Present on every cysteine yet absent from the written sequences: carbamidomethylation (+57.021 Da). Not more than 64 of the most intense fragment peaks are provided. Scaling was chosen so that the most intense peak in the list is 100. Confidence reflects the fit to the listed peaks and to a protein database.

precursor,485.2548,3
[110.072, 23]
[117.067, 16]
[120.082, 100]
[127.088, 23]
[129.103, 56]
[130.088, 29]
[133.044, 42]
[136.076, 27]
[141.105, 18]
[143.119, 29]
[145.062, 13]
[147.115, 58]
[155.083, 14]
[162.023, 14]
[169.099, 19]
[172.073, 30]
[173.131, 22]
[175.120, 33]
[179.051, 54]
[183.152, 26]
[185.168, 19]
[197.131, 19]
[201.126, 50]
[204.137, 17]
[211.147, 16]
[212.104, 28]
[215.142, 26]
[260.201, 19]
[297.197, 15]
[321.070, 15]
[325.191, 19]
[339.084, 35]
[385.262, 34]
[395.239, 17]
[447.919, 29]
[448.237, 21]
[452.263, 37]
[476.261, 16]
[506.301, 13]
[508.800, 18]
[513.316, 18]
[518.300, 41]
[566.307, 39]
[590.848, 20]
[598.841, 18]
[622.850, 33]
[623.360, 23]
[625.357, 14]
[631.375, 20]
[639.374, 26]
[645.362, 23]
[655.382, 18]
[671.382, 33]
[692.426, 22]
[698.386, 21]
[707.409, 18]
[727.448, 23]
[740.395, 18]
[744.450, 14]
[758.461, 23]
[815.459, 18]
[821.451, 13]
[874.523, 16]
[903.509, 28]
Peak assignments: 179.051 y1+ +C, 339.084 y2+ +C, 692.426 b6+, 395.239 b7++ +P, 903.509 b8+ +N, 452.263 b8++, 508.800 b9++ +L, 321.070 y2-H2O+, 448.237 b4-H2O+, 110.072 imm(H), 133.044 imm(C(cam))
What it could be:
* KAHEILPNLVCC [85%]
Chemical formula: C62H104N18O18S2 | Calculated monoisotopic mass: 1452.7217 Da | Share of listed intensity explained: 19% | Bonds covered: 6 of 11 | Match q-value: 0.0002 | Precursor neutral mass: 1452.743 Da | Order taken from the database: K1-L6

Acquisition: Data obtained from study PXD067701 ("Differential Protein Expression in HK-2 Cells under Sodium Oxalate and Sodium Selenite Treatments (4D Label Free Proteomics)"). Organism(s): Homo sapiens. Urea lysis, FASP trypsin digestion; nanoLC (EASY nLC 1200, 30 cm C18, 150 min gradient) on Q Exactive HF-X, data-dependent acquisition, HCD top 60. The proteins underwent trypsin digestion. Spectra were acquired by HCD fragmentation.